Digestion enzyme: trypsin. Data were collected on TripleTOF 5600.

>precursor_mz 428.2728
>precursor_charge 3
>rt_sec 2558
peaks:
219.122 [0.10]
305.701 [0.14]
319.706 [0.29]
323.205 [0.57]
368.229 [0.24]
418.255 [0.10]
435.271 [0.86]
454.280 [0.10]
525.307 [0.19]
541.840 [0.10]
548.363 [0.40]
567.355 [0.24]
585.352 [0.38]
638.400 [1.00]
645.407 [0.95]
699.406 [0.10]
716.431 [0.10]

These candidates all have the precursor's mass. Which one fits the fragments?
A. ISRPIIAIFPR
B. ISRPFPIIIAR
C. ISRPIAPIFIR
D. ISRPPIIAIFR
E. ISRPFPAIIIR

Candidate C. Tally of matched b and y ions: 4 for A, 3 for B, 11 for C, 4 for D and 3 for E.

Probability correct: 99%
Ions assigned: 638.400 b6, 645.407 y5, 435.271 y3, 323.205 y5^2+, 548.363 y4, 585.352 y10^2+, 319.706 b6^2+, 368.229 b7^2+, 567.355 b5, 541.840 y9^2+, 454.280 b4, 699.406 y6-17